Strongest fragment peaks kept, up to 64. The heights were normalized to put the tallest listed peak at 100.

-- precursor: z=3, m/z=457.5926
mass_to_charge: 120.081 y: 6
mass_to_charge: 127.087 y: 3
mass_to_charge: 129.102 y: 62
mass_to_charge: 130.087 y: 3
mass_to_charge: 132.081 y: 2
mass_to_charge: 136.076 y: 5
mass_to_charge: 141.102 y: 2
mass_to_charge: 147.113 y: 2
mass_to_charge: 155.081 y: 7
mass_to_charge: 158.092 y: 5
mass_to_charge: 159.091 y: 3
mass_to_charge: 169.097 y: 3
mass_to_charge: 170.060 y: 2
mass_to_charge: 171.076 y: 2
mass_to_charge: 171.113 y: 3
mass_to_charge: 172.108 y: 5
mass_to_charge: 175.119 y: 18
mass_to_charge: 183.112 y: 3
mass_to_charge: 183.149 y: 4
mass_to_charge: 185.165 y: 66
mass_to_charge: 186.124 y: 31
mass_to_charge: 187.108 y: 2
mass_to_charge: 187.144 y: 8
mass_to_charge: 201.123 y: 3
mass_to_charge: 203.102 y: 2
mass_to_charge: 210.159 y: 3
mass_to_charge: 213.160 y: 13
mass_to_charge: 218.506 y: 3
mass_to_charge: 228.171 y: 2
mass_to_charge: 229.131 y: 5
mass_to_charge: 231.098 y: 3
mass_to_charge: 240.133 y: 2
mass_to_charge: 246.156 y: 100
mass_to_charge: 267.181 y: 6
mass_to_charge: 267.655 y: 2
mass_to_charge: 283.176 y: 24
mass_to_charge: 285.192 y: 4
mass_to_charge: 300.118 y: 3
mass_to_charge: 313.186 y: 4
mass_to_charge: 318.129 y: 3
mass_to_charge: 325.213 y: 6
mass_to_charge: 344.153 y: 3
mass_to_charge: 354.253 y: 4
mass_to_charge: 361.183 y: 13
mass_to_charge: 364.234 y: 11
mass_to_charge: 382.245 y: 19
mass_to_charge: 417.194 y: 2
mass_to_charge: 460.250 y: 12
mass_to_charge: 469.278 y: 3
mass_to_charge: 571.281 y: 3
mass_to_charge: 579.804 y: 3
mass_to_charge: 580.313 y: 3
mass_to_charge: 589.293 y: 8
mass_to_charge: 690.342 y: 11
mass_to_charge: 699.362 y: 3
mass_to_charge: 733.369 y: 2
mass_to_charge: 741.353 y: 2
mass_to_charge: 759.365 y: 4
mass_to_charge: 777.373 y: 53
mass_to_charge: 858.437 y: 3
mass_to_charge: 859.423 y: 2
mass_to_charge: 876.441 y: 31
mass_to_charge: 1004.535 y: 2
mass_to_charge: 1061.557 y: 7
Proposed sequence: IVPGKVSTEVDAR (99%)
Modifications: none
Formula: C59H103N17O20
Calculated mass: 1369.7565 Da
Mass error: -0.4 ppm
Bond coverage: 11 of 12
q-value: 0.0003
Assigned peaks:
mass_to_charge: 120.081 y: 6 label: unknown
mass_to_charge: 127.087 y: 3 label: internal PG-CO
mass_to_charge: 129.102 y: 62 label: unknown
mass_to_charge: 130.087 y: 3 label: unknown
mass_to_charge: 132.081 y: 2 label: unknown
mass_to_charge: 136.076 y: 5 label: unknown
mass_to_charge: 141.102 y: 2 label: unknown
mass_to_charge: 147.113 y: 2 label: unknown
mass_to_charge: 155.081 y: 7 label: internal PG
mass_to_charge: 158.092 y: 5 label: y1-NH3+
mass_to_charge: 159.091 y: 3 label: unknown
mass_to_charge: 169.097 y: 3 label: internal VS-H2O
mass_to_charge: 170.060 y: 2 label: unknown
mass_to_charge: 171.076 y: 2 label: unknown
mass_to_charge: 171.113 y: 3 label: unknown
mass_to_charge: 172.108 y: 5 label: unknown
mass_to_charge: 175.119 y: 18 label: y1+
mass_to_charge: 183.112 y: 3 label: unknown
mass_to_charge: 183.149 y: 4 label: unknown
mass_to_charge: 185.165 y: 66 label: a2+
mass_to_charge: 186.124 y: 31 label: internal GK
mass_to_charge: 187.108 y: 2 label: internal VS
mass_to_charge: 187.144 y: 8 label: unknown
mass_to_charge: 201.123 y: 3 label: unknown
mass_to_charge: 203.102 y: 2 label: internal TE-CO
mass_to_charge: 210.159 y: 3 label: unknown
mass_to_charge: 213.160 y: 13 label: b2+
mass_to_charge: 218.506 y: 3 label: unknown
mass_to_charge: 228.171 y: 2 label: internal KV
mass_to_charge: 229.131 y: 5 label: y2-NH3+
mass_to_charge: 231.098 y: 3 label: internal TE
mass_to_charge: 240.133 y: 2 label: unknown
mass_to_charge: 246.156 y: 100 label: y2+
mass_to_charge: 267.181 y: 6 label: unknown
mass_to_charge: 267.655 y: 2 label: unknown
mass_to_charge: 283.176 y: 24 label: internal PGK
mass_to_charge: 285.192 y: 4 label: internal GKV
mass_to_charge: 300.118 y: 3 label: internal STE-H2O
mass_to_charge: 313.186 y: 4 label: unknown
mass_to_charge: 318.129 y: 3 label: internal STE
mass_to_charge: 325.213 y: 6 label: unknown
mass_to_charge: 344.153 y: 3 label: y3-NH3+
mass_to_charge: 354.253 y: 4 label: unknown
mass_to_charge: 361.183 y: 13 label: y3+
mass_to_charge: 364.234 y: 11 label: unknown
mass_to_charge: 382.245 y: 19 label: internal VPGK
mass_to_charge: 417.194 y: 2 label: internal VSTE
mass_to_charge: 460.250 y: 12 label: y4+
mass_to_charge: 469.278 y: 3 label: internal PGKVS
mass_to_charge: 571.281 y: 3 label: y5-H2O+
mass_to_charge: 579.804 y: 3 label: y11++
mass_to_charge: 580.313 y: 3 label: unknown
mass_to_charge: 589.293 y: 8 label: y5+
mass_to_charge: 690.342 y: 11 label: y6+
mass_to_charge: 699.362 y: 3 label: unknown
mass_to_charge: 733.369 y: 2 label: unknown
mass_to_charge: 741.353 y: 2 label: unknown
mass_to_charge: 759.365 y: 4 label: y7-H2O+
mass_to_charge: 777.373 y: 53 label: y7+
mass_to_charge: 858.437 y: 3 label: y8-H2O+
mass_to_charge: 859.423 y: 2 label: unknown
mass_to_charge: 876.441 y: 31 label: y8+
mass_to_charge: 1004.535 y: 2 label: y9+
mass_to_charge: 1061.557 y: 7 label: y10+

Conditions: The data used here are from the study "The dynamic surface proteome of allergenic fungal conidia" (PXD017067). Experimental condition: organism: Alternaria alternata; material: resting conidia. Digestion enzyme: trypsin. Which instrument? Q Exactive.